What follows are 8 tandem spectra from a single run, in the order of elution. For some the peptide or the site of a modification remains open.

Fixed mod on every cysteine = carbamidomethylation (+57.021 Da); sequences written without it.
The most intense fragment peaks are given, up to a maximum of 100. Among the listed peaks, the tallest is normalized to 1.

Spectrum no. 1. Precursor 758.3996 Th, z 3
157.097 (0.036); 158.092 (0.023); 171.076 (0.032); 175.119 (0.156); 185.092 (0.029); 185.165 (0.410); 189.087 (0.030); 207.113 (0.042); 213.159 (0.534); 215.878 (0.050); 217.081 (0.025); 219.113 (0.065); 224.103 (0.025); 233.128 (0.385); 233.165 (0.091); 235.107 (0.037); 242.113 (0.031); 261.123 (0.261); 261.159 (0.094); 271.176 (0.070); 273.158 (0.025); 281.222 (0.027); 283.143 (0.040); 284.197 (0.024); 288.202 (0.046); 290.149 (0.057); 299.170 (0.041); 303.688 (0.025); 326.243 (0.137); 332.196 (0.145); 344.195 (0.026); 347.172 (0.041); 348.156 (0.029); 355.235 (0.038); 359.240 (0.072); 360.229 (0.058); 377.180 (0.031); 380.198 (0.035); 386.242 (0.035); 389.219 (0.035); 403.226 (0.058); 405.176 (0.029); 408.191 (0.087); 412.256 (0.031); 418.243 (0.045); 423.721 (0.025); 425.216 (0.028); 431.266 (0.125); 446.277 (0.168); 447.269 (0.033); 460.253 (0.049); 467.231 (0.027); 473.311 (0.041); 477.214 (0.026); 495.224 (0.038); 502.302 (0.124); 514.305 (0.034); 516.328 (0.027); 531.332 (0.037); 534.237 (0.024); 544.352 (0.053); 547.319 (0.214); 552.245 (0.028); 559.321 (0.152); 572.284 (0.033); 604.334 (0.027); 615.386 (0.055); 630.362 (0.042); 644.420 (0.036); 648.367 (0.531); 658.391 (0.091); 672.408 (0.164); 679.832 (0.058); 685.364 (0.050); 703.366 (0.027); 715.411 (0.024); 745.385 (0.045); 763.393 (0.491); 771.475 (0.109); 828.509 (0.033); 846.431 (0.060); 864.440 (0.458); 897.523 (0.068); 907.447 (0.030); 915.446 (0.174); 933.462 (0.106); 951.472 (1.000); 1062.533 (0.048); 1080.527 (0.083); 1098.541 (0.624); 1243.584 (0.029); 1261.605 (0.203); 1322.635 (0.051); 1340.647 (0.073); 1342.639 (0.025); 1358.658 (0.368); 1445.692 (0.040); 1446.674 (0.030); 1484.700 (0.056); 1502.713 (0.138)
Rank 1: IVIFAAGVGSPYFSTDTTSALR (prob. 0.99)
Organism: Streptococcus mutans
Annotation: [(175.119, "y1"), (288.202, "y2"), (359.240, "y3"), (547.319, "y5"), (648.367, "y6"), (763.393, "y7"), (864.440, "y8"), (951.472, "y9"), (1098.541, "y10"), (1261.605, "y11"), (1358.658, "y12"), (679.832, "y12^2+"), (1445.692, "y13"), (1502.713, "y14"), (213.159, "b2"), (326.243, "b3"), (473.311, "b4"), (544.352, "b5"), (615.386, "b6"), (672.408, "b7"), (771.475, "b8"), (158.092, "y1-NH3"), (271.176, "y2-NH3"), (630.362, "y6-H2O"), (745.385, "y7-H2O"), (846.431, "y8-H2O"), (423.721, "y8-H2O^2+"), (933.462, "y9-H2O"), (467.231, "y9-H2O^2+"), (1080.527, "y10-H2O"), (1243.584, "y11-H2O"), (1340.647, "y12-H2O"), (1484.700, "y14-H2O"), (897.523, "b10-H2O"), (185.165, "a2"), (157.097, "internal-GV"), (171.076, "internal-ST-H2O"), (185.092, "internal-SP"), (189.087, "internal-ST"), (207.113, "internal-FS-CO"), (217.081, "internal-TD"), (219.113, "internal-FA"), (224.103, "internal-GSP-H2O"), (233.128, "internal-PY-CO"), (233.165, "internal-IF-CO"), (235.107, "internal-FS"), (242.113, "internal-GSP"), (261.123, "internal-PY"), (261.159, "internal-IF"), (290.149, "internal-FAA"), (299.170, "internal-AAGV"), (332.196, "internal-IFA"), (347.172, "internal-FAAG"), (348.156, "internal-SPY"), (360.229, "internal-VIF"), (405.176, "internal-GSPY"), (408.191, "internal-PYF"), (431.266, "internal-VIFA"), (495.224, "internal-SPYF")]

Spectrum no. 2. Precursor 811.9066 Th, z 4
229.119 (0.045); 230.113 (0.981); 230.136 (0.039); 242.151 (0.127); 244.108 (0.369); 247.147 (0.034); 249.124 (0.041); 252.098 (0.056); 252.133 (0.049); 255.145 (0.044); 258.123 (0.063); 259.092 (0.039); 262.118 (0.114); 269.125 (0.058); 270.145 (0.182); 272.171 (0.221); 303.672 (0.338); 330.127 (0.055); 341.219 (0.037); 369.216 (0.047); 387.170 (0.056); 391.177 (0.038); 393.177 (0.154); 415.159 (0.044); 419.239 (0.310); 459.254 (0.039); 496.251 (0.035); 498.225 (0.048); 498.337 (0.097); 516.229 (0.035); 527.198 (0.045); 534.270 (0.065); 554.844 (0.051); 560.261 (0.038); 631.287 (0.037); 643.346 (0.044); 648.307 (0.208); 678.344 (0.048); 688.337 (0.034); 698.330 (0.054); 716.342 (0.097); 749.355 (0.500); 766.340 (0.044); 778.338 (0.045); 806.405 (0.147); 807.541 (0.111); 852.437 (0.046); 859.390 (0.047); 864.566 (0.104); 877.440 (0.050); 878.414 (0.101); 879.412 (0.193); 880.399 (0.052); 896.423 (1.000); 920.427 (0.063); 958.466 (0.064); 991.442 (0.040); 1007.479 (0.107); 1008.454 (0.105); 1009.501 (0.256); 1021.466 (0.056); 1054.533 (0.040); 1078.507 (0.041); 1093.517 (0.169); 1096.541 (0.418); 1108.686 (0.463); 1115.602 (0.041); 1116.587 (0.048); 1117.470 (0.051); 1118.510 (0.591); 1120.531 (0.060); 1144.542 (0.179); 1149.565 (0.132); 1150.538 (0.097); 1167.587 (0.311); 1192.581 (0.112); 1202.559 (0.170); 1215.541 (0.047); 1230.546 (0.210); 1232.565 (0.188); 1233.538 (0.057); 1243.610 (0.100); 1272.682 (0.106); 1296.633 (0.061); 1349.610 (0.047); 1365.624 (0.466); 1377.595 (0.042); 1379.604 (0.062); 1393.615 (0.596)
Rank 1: VTSVEEAIEISNKSEYGLQASIFTNDFPR (prob. 0.90)
Organism: Streptococcus mutans
Annotation: [(272.171, "y2"), (419.239, "y3"), (534.270, "y4"), (648.307, "y5"), (749.355, "y6"), (896.423, "y7"), (1009.501, "y8"), (1096.541, "y9"), (1167.587, "y10"), (879.412, "y15^2+"), (716.342, "b7"), (958.466, "b9"), (255.145, "y2-NH3"), (631.287, "y5-NH3"), (878.414, "y7-H2O"), (496.251, "y8-H2O^2+"), (1149.565, "y10-H2O"), (1150.538, "y10-NH3"), (806.405, "y14-NH3^2+"), (1078.507, "y19-H2O^2+"), (270.145, "b3-H2O"), (369.216, "b4-H2O"), (698.330, "b7-H2O"), (330.127, "internal-EEA")]

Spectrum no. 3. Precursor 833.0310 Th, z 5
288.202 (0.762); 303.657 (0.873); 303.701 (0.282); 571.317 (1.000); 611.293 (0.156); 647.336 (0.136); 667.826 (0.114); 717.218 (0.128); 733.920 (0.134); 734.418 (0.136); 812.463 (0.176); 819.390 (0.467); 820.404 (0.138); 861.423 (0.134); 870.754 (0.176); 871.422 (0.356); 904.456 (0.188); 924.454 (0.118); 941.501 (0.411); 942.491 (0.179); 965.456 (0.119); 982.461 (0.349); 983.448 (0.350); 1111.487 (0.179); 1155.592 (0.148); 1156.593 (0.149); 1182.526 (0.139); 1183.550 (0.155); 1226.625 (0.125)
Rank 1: HHATYVANANAALEKHPEIGENLEVLLADVEQIPADIR (prob. 0.90)
Organism: Streptococcus mutans
Annotation: [(288.202, "y2"), (571.317, "y5"), (812.463, "y7"), (941.501, "y8"), (1155.592, "y10"), (1226.625, "y11"), (965.456, "b9"), (611.293, "b12^2+"), (667.826, "b13^2+"), (870.754, "b24^3+"), (904.456, "b17-H2O^2+"), (1156.593, "y10 isotope")]

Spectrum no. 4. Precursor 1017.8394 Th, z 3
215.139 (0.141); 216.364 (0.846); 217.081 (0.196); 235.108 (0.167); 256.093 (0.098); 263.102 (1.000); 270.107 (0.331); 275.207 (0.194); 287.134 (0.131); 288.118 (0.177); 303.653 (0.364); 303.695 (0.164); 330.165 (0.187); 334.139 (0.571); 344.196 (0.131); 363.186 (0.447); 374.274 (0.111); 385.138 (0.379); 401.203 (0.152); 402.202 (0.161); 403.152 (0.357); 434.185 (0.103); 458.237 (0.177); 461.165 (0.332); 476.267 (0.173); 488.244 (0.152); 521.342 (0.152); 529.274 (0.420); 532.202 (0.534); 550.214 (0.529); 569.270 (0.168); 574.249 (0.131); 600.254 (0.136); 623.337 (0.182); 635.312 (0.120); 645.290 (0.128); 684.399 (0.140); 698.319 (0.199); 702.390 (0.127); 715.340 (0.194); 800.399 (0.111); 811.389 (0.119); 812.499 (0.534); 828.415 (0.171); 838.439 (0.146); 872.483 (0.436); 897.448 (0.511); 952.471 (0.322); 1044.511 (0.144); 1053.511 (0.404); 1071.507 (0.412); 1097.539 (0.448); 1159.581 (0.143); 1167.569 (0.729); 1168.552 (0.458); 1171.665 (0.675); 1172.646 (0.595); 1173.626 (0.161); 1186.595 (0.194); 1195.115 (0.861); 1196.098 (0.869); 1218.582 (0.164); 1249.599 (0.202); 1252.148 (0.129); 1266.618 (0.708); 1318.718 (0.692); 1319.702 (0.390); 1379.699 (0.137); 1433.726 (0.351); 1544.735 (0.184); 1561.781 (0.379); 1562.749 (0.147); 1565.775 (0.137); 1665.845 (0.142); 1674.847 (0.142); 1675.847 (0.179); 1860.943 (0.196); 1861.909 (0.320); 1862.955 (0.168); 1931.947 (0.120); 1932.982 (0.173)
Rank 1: FDASEIPVFNAGEIQDFPFDKYFVKK (prob. 0.99)
Organism: Streptococcus mutans
Annotation: [(275.207, "y2"), (374.274, "y3"), (521.342, "y4"), (684.399, "y5"), (812.499, "y6"), (1171.665, "y9"), (1318.718, "y10"), (1433.726, "y11"), (1561.781, "y12"), (1860.943, "y15"), (1195.115, "y20^2+"), (263.102, "b2"), (334.139, "b3"), (550.214, "b5"), (1186.595, "y20-NH3^2+"), (532.202, "b5-H2O"), (645.290, "b6-H2O"), (235.108, "a2"), (270.107, "internal-ASE-H2O"), (288.118, "internal-ASE"), (330.165, "internal-SEI"), (344.196, "internal-PVF"), (401.203, "internal-ASEI"), (458.237, "internal-PVFN"), (529.274, "internal-PVFNA")]

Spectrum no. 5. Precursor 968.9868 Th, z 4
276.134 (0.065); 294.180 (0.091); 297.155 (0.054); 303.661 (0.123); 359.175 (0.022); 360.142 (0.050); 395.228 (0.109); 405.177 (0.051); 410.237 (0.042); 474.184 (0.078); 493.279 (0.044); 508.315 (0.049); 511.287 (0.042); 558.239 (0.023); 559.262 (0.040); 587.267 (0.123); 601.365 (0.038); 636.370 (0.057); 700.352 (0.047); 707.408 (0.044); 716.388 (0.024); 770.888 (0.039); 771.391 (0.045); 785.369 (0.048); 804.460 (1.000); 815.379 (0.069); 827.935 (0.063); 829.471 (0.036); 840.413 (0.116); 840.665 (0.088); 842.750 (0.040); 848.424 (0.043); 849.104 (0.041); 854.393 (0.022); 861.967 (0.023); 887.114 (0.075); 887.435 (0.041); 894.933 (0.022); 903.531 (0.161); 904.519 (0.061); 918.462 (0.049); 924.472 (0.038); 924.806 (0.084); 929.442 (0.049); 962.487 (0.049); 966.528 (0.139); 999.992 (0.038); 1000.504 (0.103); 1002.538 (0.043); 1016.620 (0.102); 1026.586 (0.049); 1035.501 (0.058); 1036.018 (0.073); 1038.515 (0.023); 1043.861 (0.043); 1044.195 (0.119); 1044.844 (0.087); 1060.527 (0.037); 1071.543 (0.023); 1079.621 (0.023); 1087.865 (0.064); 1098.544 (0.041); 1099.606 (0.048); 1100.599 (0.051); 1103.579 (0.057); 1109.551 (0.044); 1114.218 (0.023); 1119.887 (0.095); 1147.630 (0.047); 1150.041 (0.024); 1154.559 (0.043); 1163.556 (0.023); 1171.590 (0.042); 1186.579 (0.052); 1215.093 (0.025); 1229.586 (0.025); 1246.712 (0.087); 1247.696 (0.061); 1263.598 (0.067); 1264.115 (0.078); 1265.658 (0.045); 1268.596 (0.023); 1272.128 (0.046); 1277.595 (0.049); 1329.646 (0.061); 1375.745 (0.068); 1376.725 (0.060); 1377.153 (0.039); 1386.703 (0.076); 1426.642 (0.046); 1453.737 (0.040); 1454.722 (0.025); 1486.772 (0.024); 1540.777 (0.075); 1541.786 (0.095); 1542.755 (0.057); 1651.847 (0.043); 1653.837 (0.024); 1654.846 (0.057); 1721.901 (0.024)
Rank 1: VLAYRPM[+15.9949]VQEVLDENDTKTNENLVLAM[+15.9949]IYTETK (prob. 0.60)
Annotation: [(1540.777, "y13"), (770.888, "y13^2+"), (1654.846, "y14"), (827.935, "y14^2+"), (1229.586, "y21^2+"), (887.435, "b15^2+"), (1486.772, "b26^2+"), (1098.544, "y19-H2O^2+"), (1163.556, "y20-NH3^2+"), (1277.595, "y22-NH3^2+"), (1186.579, "b10-NH3"), (771.391, "y13^2+ isotope"), (1541.786, "y13 isotope")]

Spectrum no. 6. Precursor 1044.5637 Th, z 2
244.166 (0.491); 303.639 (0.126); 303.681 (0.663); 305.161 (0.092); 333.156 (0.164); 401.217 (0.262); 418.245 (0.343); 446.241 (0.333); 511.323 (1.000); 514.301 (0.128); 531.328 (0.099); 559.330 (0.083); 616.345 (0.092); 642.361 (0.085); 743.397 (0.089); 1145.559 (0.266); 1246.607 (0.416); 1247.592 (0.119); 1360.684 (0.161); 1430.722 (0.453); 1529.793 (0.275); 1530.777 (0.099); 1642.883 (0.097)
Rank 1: LGAGFIVALTGDVMTMPGLPK (prob. 0.90)
Organism: Streptococcus mutans
Annotation: [(244.166, "y2"), (511.323, "y5"), (642.361, "y6"), (1145.559, "y11"), (1246.607, "y12"), (1430.722, "y14"), (1529.793, "y15"), (1642.883, "y16"), (446.241, "b5"), (559.330, "b6"), (418.245, "a5"), (531.328, "a6"), (333.156, "internal-GAGF")]

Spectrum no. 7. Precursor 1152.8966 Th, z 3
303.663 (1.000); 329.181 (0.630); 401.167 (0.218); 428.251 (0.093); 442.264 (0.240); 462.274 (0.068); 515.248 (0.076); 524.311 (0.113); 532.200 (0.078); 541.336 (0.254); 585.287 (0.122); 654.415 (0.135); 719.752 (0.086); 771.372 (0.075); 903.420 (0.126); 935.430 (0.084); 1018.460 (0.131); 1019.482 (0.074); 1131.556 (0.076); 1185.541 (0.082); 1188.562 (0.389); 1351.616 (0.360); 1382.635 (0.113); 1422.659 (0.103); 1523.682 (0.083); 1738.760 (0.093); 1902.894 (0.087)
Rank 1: TNLIVIMPSTDLAWYTNTAYGLDYYDMIAK (prob. 0.90)
Organism: Streptococcus mutans
Annotation: [(462.274, "y4"), (903.420, "y7"), (1018.460, "y8"), (1131.556, "y9"), (1188.562, "y10"), (1351.616, "y11"), (1422.659, "y12"), (1523.682, "y13"), (329.181, "b3"), (442.264, "b4"), (541.336, "b5"), (654.415, "b6"), (1185.541, "y20-NH3^2+"), (524.311, "b5-NH3"), (401.167, "internal-PSTD"), (585.287, "internal-PSTDLA")]

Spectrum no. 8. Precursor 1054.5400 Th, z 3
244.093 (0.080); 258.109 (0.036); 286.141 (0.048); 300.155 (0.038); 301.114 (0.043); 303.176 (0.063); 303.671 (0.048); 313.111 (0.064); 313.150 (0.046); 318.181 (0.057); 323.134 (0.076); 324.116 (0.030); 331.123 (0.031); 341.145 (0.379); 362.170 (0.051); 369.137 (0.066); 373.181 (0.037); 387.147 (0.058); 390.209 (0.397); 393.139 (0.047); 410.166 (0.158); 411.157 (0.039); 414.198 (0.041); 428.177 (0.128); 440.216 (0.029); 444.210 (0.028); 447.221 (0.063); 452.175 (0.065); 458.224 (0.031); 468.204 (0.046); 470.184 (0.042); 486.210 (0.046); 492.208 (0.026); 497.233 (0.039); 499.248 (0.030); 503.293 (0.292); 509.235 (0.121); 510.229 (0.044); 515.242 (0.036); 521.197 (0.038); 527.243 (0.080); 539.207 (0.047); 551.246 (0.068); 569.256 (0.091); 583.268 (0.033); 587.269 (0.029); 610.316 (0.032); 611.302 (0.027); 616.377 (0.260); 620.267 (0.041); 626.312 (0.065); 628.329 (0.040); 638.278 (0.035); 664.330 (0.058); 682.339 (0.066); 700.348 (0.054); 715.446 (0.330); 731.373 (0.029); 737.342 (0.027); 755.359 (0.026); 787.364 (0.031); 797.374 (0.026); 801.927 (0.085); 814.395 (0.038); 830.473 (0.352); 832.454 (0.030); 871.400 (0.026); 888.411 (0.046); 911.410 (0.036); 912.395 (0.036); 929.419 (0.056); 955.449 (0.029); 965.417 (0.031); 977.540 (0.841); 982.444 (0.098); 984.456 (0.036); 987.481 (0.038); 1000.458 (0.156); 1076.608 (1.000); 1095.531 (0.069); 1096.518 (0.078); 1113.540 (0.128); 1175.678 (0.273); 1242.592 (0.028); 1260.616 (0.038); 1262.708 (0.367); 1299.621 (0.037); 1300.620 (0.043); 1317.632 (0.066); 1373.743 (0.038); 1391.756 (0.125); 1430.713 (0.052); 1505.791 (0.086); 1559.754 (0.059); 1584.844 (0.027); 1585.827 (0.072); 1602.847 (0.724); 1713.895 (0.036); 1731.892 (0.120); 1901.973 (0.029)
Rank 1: EAGEVTLNDAIFGIEPNESVVFDVIISQR (prob. 0.99)
Organism: Streptococcus mutans
Annotation: [(303.176, "y2"), (390.209, "y3"), (503.293, "y4"), (616.377, "y5"), (715.446, "y6"), (830.473, "y7"), (977.540, "y8"), (1076.608, "y9"), (1175.678, "y10"), (1262.708, "y11"), (1391.756, "y12"), (1505.791, "y13"), (1602.847, "y14"), (801.927, "y14^2+"), (1731.892, "y15"), (258.109, "b3"), (387.147, "b4"), (587.269, "b6"), (700.348, "b7"), (814.395, "b8"), (929.419, "b9"), (1000.458, "b10"), (1113.540, "b11"), (1260.616, "b12"), (1317.632, "b13"), (1430.713, "b14"), (1559.754, "b15"), (373.181, "y3-NH3"), (1373.743, "y12-H2O"), (1584.844, "y14-H2O"), (1585.827, "y14-NH3"), (369.137, "b4-H2O"), (468.204, "b5-H2O"), (569.256, "b6-H2O"), (682.339, "b7-H2O"), (797.374, "b8-NH3"), (911.410, "b9-H2O"), (912.395, "b9-NH3"), (982.444, "b10-H2O"), (1095.531, "b11-H2O"), (1096.518, "b11-NH3"), (1242.592, "b12-H2O"), (1299.621, "b13-H2O"), (244.093, "internal-NE"), (286.141, "internal-GEV"), (300.155, "internal-DAI"), (301.114, "internal-NDA"), (313.111, "internal-NES-H2O"), (318.181, "internal-IFG"), (323.134, "internal-EPN-H2O"), (331.123, "internal-NES"), (341.145, "internal-EPN"), (362.170, "internal-VFD"), (414.198, "internal-LNDA"), (428.177, "internal-PNES"), (444.210, "internal-TLND"), (447.221, "internal-DAIF"), (470.184, "internal-EPNE"), (527.243, "internal-PNESV"), (626.312, "internal-PNESVV"), (1300.620, "b13-H2O isotope")]

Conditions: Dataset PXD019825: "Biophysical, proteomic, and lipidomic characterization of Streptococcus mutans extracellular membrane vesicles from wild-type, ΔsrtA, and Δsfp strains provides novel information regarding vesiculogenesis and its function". organism=Streptococcus mutans serotype C. For digestion, trypsin was used. Recorded on Q Exactive HF.